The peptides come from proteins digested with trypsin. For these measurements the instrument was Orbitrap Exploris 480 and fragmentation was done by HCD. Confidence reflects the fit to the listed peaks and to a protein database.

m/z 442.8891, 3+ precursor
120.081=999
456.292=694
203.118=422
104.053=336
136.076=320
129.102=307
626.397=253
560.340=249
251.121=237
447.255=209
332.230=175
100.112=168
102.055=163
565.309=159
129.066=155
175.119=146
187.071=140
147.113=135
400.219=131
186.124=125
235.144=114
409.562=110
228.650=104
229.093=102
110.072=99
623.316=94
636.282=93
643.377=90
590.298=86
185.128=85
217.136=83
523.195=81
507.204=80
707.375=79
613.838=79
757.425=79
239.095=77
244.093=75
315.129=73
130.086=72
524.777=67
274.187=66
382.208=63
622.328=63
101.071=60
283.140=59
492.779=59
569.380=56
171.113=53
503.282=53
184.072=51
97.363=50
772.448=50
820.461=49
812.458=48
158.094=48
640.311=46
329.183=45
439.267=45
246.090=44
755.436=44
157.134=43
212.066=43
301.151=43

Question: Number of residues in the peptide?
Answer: It has 11 residues.

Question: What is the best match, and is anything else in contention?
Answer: FMNNLM(ox)IDGKK, 99%

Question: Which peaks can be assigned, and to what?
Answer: y1 (147.11); y3 (332.23); y4 (447.26); y5 (560.34); y6 (707.38); y7 (820.46); y9^2+ (524.78); y10^2+ (590.30); b4 (507.20); y1-18 (129.10); y1-17 (130.09); y6-64 (643.38); y9-64^2+ (492.78); a2 (251.12); int DGK (301.15); immonium M (104.05); immonium F (120.08)

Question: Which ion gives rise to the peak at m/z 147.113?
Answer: The peak at m/z 147.113 is assigned to y1, which represents the last residue (K), charge 1+.

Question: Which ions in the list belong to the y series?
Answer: y1, y3, y4, y5, y6, y7, y9 and y10.

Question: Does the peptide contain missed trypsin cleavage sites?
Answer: Missed after K10; count 1.

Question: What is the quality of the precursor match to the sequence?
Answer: Using the theoretical m/z of 442.8897, one obtains an error of -1.3 ppm.